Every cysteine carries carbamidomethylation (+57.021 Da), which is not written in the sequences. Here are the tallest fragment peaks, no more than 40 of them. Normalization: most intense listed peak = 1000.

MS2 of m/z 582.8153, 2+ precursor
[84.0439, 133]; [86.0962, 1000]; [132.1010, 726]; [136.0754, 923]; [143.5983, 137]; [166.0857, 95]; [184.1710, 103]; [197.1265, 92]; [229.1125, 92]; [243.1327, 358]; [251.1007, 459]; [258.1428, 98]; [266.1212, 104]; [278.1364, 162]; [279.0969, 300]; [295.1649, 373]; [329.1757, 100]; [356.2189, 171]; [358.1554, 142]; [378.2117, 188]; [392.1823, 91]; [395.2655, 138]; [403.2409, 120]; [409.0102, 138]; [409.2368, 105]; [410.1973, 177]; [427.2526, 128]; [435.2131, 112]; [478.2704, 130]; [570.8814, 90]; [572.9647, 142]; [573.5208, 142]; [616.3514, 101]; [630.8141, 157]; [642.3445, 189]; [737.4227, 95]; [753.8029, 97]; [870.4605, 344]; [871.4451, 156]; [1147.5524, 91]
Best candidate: LELSQAIDYI
Posterior probability: 90%
Runners-up: none in contention
Mods: none
Molecular formula: C53H85N11O18
Theoretical neutral mass: 1163.6074 Da
Precursor mass error: +7.4 ppm
Share of listed intensity explained: 63%
Bond coverage: 6 of 9
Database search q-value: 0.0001
Protein match: Elongation factor 2 (tef2, I3R1H0)
Position in protein: 718-727
Measured neutral mass: 1163.616 Da
Order taken from the database: L1-E2, S4-A6
Peak labels:
- y1, 132.1010
- y2, 295.1649
- y3, 410.1973
- b2, 243.1327
- b3, 356.2189
- b6, 642.3445
- b8, 870.4605
- y3-H2O, 392.1823
- b7-H2O, 737.4227
- DY-CO internal, 251.1007
- DY internal, 279.0969
- immonium E-H2O, 84.0439
- immonium L/I, 86.0962
- immonium Y, 136.0754

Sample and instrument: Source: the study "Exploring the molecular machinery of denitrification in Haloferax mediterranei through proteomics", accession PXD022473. The sample was sourced from Haloferax mediterranei ATCC 33500. Conditions of this sample: strain: R-4 (ATCC 33500); material: membrane fraction (detergent micelles); genotype: wild type; treatment: anaerobic with 50 mM nitrate (denitrifying); time: 6 days anaerobic incubation; medium: 20% salt water with 0.5% yeast extract; extract: Triton X-100 solubilised membrane proteins; method: reversed-phase peptide LC, positive ESI QTOF, Auto MS/MS. For digestion, trypsin was used. The technique used to fragment the peptides was CID.